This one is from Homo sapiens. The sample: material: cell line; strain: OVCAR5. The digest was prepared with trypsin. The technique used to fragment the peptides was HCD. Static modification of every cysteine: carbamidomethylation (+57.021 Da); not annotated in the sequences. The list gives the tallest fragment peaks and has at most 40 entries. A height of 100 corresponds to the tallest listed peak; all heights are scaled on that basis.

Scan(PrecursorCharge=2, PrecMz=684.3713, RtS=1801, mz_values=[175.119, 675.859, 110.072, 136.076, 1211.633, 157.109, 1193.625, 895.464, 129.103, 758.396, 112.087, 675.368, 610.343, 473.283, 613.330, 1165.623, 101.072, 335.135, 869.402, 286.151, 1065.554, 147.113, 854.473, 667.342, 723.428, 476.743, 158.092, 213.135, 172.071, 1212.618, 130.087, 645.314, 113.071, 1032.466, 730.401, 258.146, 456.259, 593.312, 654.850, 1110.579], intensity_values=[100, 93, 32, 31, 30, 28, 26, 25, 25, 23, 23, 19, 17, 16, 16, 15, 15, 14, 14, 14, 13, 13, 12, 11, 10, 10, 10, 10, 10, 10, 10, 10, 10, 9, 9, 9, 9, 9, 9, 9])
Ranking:
  RTQQMLHGLQR, secure
Modified residues: none | Elemental formula: C56H98N22O16S | Bonds covered: 9 of 10 | Protein match: Double-strand-break repair protein rad21 homolog (RAD21, O60216) | Position in protein: 559-569 | Protein's organism: Homo sapiens
Marked peaks:
y1+ 175.119
y4+ 473.283
y5+ 610.343
y6+ 723.428
y7+ 854.473
y9+ 1110.579
y10+ 1211.633
b5+ 645.314
b6+ 758.396
b7+ 895.464
b8++ 476.743
b9+ 1065.554
b10+ 1193.625
y1-H2O+ 157.109
y1-NH3+ 158.092
y2-NH3+ 286.151
y4-NH3+ 456.259
y5-NH3+ 593.312
a6+ 730.401
a10+ 1165.623
precursor-H2O++ 675.368
precursor-NH3++ 675.859
imm. Q 101.072
imm. H 110.072
imm. R-NH3 112.087